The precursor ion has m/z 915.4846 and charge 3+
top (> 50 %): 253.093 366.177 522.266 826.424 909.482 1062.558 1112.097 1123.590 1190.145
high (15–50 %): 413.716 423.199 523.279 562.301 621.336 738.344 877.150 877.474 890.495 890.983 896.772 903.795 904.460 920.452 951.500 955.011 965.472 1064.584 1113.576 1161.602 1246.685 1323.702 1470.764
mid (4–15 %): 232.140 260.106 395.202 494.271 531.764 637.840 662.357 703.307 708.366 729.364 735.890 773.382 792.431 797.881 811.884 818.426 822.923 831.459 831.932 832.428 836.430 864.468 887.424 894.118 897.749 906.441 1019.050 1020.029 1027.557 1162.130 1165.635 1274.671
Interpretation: DHIGVVSQEPVLFGTTISNNIKYGR
ID confidence: almost certain
Molecular formula: C122H194N34O38 | Error: +1.0 ppm | Bonds covered: 18 of 24 | Precursor neutral mass: 2743.432 Da | Stretches of unproven order: D1-H2, G14-T15, N19-K22, G24-R25
Fragment annotation:
253.093 → b2
1190.145 → y22 2+
909.482 → p-H2O 3+
366.177 → b3
1112.097 → y20 2+
522.266 → b5
1062.558 → y19 2+
621.336 → b6
951.500 → y8
890.495 → y16 2+
1246.685 → y23 2+
965.472 → b9
1161.602 → b11
1323.702 → y12
423.199 → b4
955.011 → y17 2+
1064.584 → y9
1470.764 → y13
395.202 → y3
1019.050 → y18 2+
832.428 → b16-NH3 2+
735.890 → y13 2+
1165.635 → y10
637.840 → b12 2+
1274.671 → b12
792.431 → y14 2+
708.366 → b7
836.430 → b8
831.932 → b16-H2O 2+
494.271 → a5
818.426 → b8-H2O
531.764 → b10 2+
662.357 → y12 2+
831.459 → y23 3+
864.468 → y7
232.140 → y2

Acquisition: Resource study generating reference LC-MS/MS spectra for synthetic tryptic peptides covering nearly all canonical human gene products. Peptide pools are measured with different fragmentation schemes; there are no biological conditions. Sample conditions: run type: standard. MS2 fragmentation method: HCD. Material: synthetic peptides.